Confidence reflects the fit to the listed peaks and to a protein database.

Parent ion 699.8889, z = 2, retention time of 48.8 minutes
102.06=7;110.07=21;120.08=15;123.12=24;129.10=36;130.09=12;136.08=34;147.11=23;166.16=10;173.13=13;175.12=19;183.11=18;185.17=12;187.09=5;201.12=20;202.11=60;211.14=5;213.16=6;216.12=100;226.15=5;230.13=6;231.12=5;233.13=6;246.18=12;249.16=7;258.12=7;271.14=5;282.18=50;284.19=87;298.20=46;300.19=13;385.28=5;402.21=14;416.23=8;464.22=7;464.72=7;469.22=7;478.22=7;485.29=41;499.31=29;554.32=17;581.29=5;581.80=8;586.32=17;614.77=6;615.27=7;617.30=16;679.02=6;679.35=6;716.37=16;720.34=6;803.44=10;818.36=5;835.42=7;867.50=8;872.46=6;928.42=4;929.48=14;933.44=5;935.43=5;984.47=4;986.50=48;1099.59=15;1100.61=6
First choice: VTVIGGGVVGENAAR
Posterior probability: 99%
Modified residues: none
Monoisotopic mass: 1397.7627 Da
Intensity explained: 25%
Neutral mass: 1397.763 Da
Identified fragments: 175.12 [y1]; 617.30 [y6]; 716.37 [y7]; 872.46 [y9]; 929.48 [y10]; 986.50 [y11]; 1099.59 [y12]; 201.12 [b2]; 300.19 [b3]; 183.11 [b2-H2O]; 282.18 [b3-H2O]; 173.13 [a2]; 271.14 [internal GGGV]; 102.06 [immonium E]

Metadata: Proteolysis: trypsin. The spectra come from Q Exactive HF-X, and fragmentation was by HCD.